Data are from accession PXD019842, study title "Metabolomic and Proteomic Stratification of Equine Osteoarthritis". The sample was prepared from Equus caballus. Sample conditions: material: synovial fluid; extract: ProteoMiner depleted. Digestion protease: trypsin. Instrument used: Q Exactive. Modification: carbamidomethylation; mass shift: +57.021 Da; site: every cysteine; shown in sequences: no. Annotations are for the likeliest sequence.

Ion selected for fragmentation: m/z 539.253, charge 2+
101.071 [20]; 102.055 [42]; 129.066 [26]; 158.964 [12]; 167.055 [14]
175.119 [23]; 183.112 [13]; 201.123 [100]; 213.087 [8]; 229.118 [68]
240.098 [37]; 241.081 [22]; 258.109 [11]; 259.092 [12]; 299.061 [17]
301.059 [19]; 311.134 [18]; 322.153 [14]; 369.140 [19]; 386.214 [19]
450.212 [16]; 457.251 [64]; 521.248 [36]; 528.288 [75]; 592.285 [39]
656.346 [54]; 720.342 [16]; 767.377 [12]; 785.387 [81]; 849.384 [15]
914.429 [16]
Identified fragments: 175.119: y1, 322.153: y2, 450.212: y3, 521.248: y4, 592.285: y5, 720.342: y6, 849.384: y7, 229.118: b2, 386.214: y3-CH4SO, 457.251: y4-CH4SO, 528.288: y5-CH4SO, 656.346: y6-CH4SO, 785.387: y7-CH4SO, 914.429: y8-CH4SO, 201.123: a2, 101.071: immonium Q, 102.055: immonium E
Candidate: VEEQAAQM[+15.9949]R 0.99
Modified residues: oxidation on M8
Molecular formula: C42H72N14O17S
Monoisotopic mass: 1076.4921 Da
Intensity explained: 74%
Cleavages seen: 7 of 8
Observed mass: 1076.491 Da
Residues the ladder does not order: V1-E2